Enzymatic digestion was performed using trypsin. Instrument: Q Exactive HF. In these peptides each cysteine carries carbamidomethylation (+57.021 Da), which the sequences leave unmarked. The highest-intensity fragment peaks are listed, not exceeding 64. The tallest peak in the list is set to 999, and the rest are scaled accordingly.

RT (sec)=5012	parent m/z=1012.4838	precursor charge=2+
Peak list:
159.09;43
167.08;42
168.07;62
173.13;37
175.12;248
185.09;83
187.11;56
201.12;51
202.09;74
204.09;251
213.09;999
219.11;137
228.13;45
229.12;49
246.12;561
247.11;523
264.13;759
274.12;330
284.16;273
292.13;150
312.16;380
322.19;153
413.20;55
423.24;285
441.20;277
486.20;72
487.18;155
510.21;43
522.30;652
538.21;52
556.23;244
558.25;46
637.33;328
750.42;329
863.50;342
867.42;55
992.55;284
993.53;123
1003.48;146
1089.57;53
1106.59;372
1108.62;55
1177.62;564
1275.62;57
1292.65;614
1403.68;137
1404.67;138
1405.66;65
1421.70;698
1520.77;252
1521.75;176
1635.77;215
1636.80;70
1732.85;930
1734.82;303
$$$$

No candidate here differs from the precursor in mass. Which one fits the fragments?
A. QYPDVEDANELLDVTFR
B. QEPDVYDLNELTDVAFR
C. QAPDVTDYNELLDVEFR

QYPDVEDANELLDVTFR, labeled A. Matching the b and y ions to the spectrum gives 16 for A, 4 for B and 2 for C.

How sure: near certain
Fragment ions: 173.13 (internal-VT-CO); 175.12 (y1); 185.09 (internal-PD-CO); 201.12 (internal-VT); 213.09 (internal-PD); 229.12 (internal-VE); 264.13 (a2); 274.12 (b2-H2O); 292.13 (b2); 312.16 (internal-PDV); 322.19 (y2); 423.24 (y3); 441.20 (internal-PDVE); 486.20 (b4-H2O); 487.18 (b4-NH3); 522.30 (y4); 556.23 (internal-PDVED); 637.33 (y5); 750.42 (y6); 863.50 (y7); 992.55 (y8); 1003.48 (prec-H2O²⁺); 1089.57 (y9-NH3); 1106.59 (y9); 1177.62 (y10); 1275.62 (y11-NH3); 1292.65 (y11); 1403.68 (y12-H2O); 1404.67 (y12-NH3); 1421.70 (y12); 1520.77 (y13); 1635.77 (y14); 1732.85 (y15)